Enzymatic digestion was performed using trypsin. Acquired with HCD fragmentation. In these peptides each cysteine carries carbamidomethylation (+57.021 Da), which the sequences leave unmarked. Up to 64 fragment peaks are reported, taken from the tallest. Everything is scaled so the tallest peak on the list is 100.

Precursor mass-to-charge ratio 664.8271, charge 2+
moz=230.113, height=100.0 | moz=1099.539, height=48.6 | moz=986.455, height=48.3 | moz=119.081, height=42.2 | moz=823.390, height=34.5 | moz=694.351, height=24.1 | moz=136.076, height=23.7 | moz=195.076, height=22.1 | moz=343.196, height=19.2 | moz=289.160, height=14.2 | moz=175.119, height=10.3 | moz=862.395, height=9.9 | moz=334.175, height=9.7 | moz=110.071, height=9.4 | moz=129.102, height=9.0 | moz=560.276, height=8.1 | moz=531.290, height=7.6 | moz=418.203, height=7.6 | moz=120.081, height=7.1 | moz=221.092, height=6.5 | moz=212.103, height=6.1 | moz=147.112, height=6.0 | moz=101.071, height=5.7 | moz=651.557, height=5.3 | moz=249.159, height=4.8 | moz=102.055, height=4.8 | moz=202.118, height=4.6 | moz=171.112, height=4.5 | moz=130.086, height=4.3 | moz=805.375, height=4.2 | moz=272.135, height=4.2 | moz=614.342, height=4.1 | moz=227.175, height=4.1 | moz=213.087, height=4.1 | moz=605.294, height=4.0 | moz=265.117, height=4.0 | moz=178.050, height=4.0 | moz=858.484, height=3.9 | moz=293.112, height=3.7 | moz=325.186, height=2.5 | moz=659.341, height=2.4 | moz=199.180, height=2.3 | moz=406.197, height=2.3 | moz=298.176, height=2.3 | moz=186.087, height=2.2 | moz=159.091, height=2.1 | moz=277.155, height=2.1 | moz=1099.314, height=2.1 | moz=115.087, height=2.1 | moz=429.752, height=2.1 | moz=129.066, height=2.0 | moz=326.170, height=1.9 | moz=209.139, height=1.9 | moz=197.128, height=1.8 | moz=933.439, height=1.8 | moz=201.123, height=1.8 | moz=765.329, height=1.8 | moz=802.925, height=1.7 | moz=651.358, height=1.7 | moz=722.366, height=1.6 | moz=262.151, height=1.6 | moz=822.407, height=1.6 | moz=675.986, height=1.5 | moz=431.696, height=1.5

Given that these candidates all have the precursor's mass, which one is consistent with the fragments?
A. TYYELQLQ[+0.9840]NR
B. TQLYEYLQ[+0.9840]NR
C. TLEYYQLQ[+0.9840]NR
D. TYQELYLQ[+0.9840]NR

B, TQLYEYLQ[+0.9840]NR. Matches (b and y ions) = 6 for A, 10 for B, 6 for C and 6 for D.

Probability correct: 99%
Interpreted peaks: 101.071 -> Q immonium | 102.055 -> E immonium | 136.076 -> Y immonium | 175.119 -> y1+ | 202.118 -> a2+ | 212.103 -> b2-H2O+ | 213.087 -> b2-NH3+ | 230.113 -> b2+ | 249.159 -> internal-LY-CO | 265.117 -> internal-YE-CO | 272.135 -> y2-NH3+ | 277.155 -> internal-LY | 289.160 -> y2+ | 293.112 -> internal-YE | 325.186 -> b3-H2O+ | 326.170 -> b3-NH3+ | 343.196 -> b3+ | 406.197 -> internal-LYE | 418.203 -> y3+ | 531.290 -> y4+ | 605.294 -> y9-H2O++ | 694.351 -> y5+ | 805.375 -> y6-H2O+ | 823.390 -> y6+ | 986.455 -> y7+ | 1099.539 -> y8+